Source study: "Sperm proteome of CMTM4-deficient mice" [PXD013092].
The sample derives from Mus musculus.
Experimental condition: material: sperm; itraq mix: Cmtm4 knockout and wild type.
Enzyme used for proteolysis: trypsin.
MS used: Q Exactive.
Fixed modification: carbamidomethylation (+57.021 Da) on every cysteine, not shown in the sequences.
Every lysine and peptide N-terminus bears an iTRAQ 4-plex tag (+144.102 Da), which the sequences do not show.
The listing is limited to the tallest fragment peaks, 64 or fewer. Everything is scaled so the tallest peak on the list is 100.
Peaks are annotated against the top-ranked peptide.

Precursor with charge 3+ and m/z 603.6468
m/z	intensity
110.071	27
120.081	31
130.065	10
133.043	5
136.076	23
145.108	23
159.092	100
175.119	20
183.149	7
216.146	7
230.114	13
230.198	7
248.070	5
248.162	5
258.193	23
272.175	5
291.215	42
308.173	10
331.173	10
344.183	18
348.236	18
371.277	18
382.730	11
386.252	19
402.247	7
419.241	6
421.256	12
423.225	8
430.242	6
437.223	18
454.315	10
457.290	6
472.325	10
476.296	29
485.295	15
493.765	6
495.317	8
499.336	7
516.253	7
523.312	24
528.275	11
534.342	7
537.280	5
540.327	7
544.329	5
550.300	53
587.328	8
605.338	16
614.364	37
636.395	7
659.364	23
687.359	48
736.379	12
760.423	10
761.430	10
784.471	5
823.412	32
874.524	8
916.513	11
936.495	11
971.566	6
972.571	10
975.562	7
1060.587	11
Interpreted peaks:
* 291.22 = y1 +K
* 476.30 = y3 +GQ
* 605.34 = y4 +E
* 736.38 = y5 +M
* 823.41 = y6 +S
* 936.50 = y7 +L
* 308.17 = b1 +Y
* 421.26 = b2 +L
* 550.30 = b3 +E
* 687.36 = b4 +H
* 344.18 = b4 2+
* 437.22 = b5 2+ +W
* 493.77 = b6 2+ +L
* 537.28 = b7 2+ +S
* 402.25 = y2-NH3
* 587.33 = y4-H2O
* 528.28 = b7-H2O 2+
* 659.36 = a4
* 110.07 = immonium H
* 136.08 = immonium Y
* 159.09 = immonium W
* 145.11 = whole tag
Possible sequences:
* YLEHWLSMEGQK (confidence 0.99)
Modified residues: only the fixed ones
Elemental formula: C77[13C]6H125N19[15N]2O22S
Calculated mass: 1807.9171 Da
Matched intensity: 54%
Cleavages seen: 10 of 11
Protein: Phosphoenolpyruvate carboxykinase [GTP], mitochondrial (Pck2, Q8BH04)
Position in protein: 511-522
Measured neutral mass: 1807.919 Da
Stretches of unproven order: G10-Q11